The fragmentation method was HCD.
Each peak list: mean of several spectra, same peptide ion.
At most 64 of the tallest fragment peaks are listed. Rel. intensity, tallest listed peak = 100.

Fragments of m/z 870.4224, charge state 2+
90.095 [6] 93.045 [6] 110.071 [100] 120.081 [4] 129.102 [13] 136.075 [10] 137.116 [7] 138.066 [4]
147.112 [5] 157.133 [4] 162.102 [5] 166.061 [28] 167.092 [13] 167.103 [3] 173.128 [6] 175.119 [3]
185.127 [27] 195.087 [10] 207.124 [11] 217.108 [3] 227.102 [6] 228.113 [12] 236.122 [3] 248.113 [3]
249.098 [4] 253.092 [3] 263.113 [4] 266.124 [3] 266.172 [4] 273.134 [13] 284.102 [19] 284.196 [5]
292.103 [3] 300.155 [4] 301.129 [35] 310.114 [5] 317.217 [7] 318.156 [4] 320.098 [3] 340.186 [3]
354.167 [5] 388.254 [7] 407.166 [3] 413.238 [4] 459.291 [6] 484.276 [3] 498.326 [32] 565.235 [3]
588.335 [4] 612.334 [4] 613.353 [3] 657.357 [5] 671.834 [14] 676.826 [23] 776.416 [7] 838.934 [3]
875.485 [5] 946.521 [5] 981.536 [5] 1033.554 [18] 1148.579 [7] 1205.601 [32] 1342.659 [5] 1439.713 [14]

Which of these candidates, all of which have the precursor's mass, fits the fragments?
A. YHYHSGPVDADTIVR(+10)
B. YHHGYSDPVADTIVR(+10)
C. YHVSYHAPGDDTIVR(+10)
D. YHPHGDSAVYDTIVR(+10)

Answer D: YHPHGDSAVYDTIVR(+10). Matches (b and y ions) = 6 for A, 6 for B, 6 for C and 14 for D.

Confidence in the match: 99%
Marked peaks:
* 110.071 = imm(H)
* 136.075 = imm(Y)
* 167.092 = int(HG-CO)
* 185.127 = y1
* 195.087 = int(HG)
* 273.134 = a2
* 284.196 = y2
* 301.129 = b2
* 310.114 = int(HGD)
* 407.166 = int(PHGD)
* 498.326 = y4
* 565.235 = int(PHGDSA)
* 613.353 = y5
* 671.834 = y12^2
* 776.416 = y6
* 875.485 = y7
* 946.521 = y8
* 1033.554 = y9
* 1148.579 = y10
* 1205.601 = y11
* 1342.659 = y12
* 1439.713 = y13